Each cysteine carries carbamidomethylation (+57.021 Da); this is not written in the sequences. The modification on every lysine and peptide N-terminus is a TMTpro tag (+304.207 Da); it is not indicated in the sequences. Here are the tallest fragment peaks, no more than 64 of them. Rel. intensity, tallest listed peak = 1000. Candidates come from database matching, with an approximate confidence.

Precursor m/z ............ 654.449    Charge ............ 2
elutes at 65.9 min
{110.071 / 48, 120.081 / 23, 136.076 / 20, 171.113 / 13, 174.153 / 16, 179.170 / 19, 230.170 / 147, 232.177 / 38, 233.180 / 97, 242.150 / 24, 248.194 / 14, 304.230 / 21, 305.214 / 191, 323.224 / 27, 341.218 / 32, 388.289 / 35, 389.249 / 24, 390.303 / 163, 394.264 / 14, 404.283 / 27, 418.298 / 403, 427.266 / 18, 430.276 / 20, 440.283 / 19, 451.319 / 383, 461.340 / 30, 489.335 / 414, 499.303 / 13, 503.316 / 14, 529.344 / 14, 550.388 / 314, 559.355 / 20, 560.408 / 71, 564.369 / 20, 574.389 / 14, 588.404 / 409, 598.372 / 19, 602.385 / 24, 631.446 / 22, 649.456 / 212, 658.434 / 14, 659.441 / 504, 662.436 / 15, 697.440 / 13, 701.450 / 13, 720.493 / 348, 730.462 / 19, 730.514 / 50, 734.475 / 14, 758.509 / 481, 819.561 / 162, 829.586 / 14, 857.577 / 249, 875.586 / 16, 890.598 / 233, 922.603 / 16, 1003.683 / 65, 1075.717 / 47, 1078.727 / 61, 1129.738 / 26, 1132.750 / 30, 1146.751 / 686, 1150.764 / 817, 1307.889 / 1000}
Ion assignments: 451.32 (y1), 550.39 (y2), 649.46 (y3), 720.49 (y4), 819.56 (y5), 890.60 (y6), 418.30 (b1), 489.34 (b2), 588.40 (b3), 659.44 (b4), 758.51 (b5), 857.58 (b6), 631.45 (y3-H2O), 390.30 (a1), 461.34 (a2), 560.41 (a3), 730.51 (a5), 829.59 (a6), 1307.89 (prec), 171.11 (internal AV), 242.15 (internal AVA), 341.22 (internal AVAV), 305.21 (tag ion)
Interpretation: LAVAVVK (prob. 90%); or IAVAVVK (prob. 5%)
The I/L forms fit the peaks equally well.
Modified residues: only the fixed ones; Calculated mass: 1306.8834 Da; Share of listed intensity explained: 69%; Observed mass: 1306.883 Da; Stretches of unproven order: none

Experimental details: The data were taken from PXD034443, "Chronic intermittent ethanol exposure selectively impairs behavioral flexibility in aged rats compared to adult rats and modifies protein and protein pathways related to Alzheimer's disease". Organism of origin: Rattus norvegicus. Sample details: material: hippocampus; time: aged (70 weeks old at start); tmt mix: ethanol gavage and water gavage rats; fraction: 20. Digested with trypsin. Instrument used: Q Exactive HF.